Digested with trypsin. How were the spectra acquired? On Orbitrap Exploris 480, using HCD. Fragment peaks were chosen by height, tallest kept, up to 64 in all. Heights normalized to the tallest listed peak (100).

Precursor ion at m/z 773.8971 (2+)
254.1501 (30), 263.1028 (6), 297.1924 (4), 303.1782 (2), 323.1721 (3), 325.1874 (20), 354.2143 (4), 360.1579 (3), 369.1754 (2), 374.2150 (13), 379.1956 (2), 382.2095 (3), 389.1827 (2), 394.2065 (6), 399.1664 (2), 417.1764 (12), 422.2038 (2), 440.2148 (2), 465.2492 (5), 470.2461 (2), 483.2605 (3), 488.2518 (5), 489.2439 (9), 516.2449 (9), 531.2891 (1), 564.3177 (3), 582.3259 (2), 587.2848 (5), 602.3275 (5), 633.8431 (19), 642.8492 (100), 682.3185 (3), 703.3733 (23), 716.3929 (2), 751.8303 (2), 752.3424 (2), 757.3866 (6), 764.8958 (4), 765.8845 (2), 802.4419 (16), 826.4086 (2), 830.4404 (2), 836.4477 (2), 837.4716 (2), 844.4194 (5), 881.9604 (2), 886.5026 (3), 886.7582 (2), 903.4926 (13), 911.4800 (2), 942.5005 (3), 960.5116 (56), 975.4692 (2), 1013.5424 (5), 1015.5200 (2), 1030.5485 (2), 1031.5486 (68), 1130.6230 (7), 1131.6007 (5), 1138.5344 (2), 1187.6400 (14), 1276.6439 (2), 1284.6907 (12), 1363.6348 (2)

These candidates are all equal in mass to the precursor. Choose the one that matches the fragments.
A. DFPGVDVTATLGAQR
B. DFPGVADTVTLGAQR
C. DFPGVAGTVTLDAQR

C.

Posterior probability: 0.99
Assigned peaks: 254.1501 is PGV internal, 263.1028 is b(2), 303.1782 is y(2), 325.1874 is PGVA internal, 360.1579 is b(3), 374.2150 is y(3), 382.2095 is PGVAG internal, 389.1827 is a(4), 399.1664 is b(4)-H2O, 417.1764 is b(4), 488.2518 is a(5), 489.2439 is y(4), 516.2449 is b(5), 587.2848 is b(6), 602.3275 is y(5), 633.8431 is y(13)-H2O^2, 642.8492 is y(13)^2, 703.3733 is y(6), 764.8958 is precursor-H2O^2, 802.4419 is y(7), 826.4086 is b(9)-H2O, 844.4194 is b(9), 903.4926 is y(8), 942.5005 is y(9)-H2O, 960.5116 is y(9), 1013.5424 is y(10)-H2O, 1031.5486 is y(10), 1130.6230 is y(11), 1187.6400 is y(12), 1284.6907 is y(13)